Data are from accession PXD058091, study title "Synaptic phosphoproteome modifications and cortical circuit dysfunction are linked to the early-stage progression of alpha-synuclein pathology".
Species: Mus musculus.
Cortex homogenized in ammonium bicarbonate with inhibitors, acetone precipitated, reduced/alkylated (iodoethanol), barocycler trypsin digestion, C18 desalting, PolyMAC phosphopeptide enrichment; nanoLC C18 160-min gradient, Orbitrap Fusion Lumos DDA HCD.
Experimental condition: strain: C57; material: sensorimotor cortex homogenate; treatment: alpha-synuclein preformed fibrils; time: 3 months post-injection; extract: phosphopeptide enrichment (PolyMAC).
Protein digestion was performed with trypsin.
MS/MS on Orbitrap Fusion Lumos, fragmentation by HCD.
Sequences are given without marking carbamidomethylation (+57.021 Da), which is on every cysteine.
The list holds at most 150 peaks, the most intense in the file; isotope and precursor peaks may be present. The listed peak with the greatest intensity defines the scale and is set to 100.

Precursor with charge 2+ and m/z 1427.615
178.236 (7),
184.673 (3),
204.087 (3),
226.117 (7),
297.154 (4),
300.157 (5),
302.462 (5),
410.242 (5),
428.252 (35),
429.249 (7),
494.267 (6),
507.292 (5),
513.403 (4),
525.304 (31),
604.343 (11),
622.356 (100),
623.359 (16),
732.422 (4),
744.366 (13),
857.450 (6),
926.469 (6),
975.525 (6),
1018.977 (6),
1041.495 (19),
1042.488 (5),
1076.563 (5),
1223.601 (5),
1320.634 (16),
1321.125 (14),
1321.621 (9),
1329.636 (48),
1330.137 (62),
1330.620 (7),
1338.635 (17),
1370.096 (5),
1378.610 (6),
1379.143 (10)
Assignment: FPVREDLS[Phospho]DVT[Phospho]DEDTGPAQPPPPSK
Conf.: highly likely, 90%
Mods: phosphorylation on S8 and phosphorylation on T11
Molecular formula: C117H182N30O49P2
Share of listed intensity explained: 56%
Backbone bonds with an ion: 8 of 24
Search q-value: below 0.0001
Protein match: Rab-like protein 6 (Rabl6, Q5U3K5)
Position in protein: 587-611
Protein's organism: Mus musculus
Observed mass: 2853.215 Da
Fragment assignments: 428.252 [y4]; 525.304 [y5 +P]; 622.356 [y6 +P]; 975.525 [y10]; 1076.563 [y11 +T]; 1320.634 [y13 +ED]; 744.366 [b6]; 857.450 [b7 +L]; 410.242 [y4-18]; 507.292 [y5-18]; 604.343 [y6-18]; 926.469 [b8-98]; 1041.495 [b9-98]; 1378.610 [parent-98^2+]; 226.117 [internal QP]; 297.154 [internal PAQ]; 623.359 [y6 isotope]